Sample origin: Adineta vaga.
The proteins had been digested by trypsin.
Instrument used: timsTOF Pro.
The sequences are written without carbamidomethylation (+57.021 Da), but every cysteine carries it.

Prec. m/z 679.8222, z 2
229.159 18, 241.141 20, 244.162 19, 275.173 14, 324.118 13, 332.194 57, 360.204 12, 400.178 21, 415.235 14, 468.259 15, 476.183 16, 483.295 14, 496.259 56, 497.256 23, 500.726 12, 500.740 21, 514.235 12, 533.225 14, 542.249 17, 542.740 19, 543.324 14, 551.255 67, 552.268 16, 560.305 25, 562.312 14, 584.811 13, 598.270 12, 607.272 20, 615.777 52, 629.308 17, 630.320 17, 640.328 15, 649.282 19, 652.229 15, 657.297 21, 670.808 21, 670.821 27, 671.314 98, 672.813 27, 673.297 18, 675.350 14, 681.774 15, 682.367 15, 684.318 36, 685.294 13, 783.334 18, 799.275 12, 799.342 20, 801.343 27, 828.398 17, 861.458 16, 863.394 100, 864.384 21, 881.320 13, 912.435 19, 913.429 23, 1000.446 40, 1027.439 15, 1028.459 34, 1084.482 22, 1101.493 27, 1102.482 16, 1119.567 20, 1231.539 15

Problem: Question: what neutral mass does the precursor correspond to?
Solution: Taking the proton mass 1.00728 off the m/z and then multiplying by 2 gives 1357.630 Da.

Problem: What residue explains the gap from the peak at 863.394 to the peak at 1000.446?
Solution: The two peaks differ by 137.052; this matches histidine (H), residue mass 137.059.

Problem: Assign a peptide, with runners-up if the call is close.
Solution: KETHGMDIDGQK 0.99

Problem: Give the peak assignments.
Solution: 275.173 y2; 332.194 y3; 560.305 y5; 863.394 y8; 1000.446 y9; 500.726 y9^2; 1101.493 y10; 551.255 y10^2; 615.777 y11^2; 496.259 b4; 684.318 b6; 799.342 b7; 400.178 b7^2; 912.435 b8; 1027.439 b9; 514.235 b9^2; 1084.482 b10; 542.740 b10^2; 542.249 y10-18^2; 607.272 y11-17^2; 468.259 a4; 670.821 prec-18^2; 671.314 prec-17^2

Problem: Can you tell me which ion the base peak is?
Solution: The peak at m/z 863.394 is y8: the last 8 residues (GMDIDGQK), charge 1+.

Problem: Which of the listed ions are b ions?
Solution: b4, b6, b7, b8, b9 and b10.

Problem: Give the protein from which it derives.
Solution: RRM domain-containing protein (EDS130_LOCUS22213, A0A814SCX8, Adineta ricciae), residues 116 to 127 (not unique: other genes encoding it, 2).